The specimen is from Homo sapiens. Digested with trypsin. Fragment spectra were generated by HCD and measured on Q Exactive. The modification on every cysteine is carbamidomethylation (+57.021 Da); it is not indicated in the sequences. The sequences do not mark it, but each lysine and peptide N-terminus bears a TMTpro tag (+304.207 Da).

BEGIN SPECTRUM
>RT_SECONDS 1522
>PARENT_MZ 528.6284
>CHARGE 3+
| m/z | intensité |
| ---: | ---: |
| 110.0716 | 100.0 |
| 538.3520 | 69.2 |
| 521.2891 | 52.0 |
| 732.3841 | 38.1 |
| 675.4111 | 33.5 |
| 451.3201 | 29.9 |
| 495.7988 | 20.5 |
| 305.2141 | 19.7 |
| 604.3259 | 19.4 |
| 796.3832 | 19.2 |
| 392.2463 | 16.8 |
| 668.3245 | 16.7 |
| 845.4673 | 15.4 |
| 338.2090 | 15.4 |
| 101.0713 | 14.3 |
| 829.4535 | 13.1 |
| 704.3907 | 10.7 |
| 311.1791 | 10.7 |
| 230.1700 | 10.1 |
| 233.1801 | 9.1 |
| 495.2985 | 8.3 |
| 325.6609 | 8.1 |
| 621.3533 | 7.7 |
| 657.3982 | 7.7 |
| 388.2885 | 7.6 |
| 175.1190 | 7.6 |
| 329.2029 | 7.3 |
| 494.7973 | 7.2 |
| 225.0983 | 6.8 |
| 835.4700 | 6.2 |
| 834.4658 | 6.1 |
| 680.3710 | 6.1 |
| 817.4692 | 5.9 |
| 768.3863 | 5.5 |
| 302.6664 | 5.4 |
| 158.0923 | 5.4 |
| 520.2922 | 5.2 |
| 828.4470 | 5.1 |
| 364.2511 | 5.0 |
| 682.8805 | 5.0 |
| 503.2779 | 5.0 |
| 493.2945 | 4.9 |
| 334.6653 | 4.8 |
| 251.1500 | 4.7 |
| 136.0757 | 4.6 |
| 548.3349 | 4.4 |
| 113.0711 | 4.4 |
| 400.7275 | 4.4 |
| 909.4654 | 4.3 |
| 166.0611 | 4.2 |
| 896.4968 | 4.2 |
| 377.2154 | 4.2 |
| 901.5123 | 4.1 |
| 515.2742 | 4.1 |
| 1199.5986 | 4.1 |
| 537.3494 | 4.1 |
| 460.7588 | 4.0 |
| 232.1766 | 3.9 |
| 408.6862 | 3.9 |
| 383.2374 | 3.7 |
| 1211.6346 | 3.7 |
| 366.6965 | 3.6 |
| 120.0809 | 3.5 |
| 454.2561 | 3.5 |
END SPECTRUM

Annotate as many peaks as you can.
{"imm(Q)": 101.0713, "imm(H)": 110.0716, "internal HS": 225.0983, "internal IH": 251.1500, "intact tag": 305.2141, "y3-H2O^2": 329.2029, "y3^2": 338.2090, "a1": 364.2511, "b1": 392.2463, "y1": 451.3201, "a2": 493.2945, "b2-H2O": 503.2779, "b2": 521.2891, "y2": 538.3520, "b3-CH4SO": 604.3259, "y3-H2O": 657.3982, "b3": 668.3245, "y3": 675.4111, "b4-CH4SO": 732.3841, "a4": 768.3863, "b4": 796.3832, "b5-CH4SO": 845.4673, "b5": 909.4654}

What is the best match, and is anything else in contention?
SEM(ox)QIHSK
P(correct): 99%

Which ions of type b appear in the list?
b1, b2, b3, b4 and b5.

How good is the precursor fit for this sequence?
Computed m/z 528.6284, giving 0.0 ppm error.